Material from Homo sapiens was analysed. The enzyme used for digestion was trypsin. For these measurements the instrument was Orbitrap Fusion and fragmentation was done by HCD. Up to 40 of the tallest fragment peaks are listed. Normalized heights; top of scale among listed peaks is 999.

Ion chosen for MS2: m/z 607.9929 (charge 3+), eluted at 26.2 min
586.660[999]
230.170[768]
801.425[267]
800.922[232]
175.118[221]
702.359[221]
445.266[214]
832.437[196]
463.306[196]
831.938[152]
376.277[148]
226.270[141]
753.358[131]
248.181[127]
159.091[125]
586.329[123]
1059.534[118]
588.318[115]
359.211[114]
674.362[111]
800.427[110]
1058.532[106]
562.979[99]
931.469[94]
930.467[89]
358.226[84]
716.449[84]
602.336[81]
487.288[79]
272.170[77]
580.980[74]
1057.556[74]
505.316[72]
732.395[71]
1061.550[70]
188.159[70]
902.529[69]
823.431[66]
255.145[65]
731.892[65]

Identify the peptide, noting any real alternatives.
[TMT6plex]-ETQNM[Oxidation]AWSK[TMT6plex]PR [almost certain]

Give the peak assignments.
* 175.118 = y1
* 272.170 = y2
* 716.449 = y4
* 902.529 = y5
* 487.288 = y6^2+
* 359.211 = b1
* 588.318 = b3
* 702.359 = b4
* 255.145 = y2-17
* 674.362 = a4
* 586.660 = prec-64^3+
* 159.091 = immonium W
* 230.170 = cleaved tag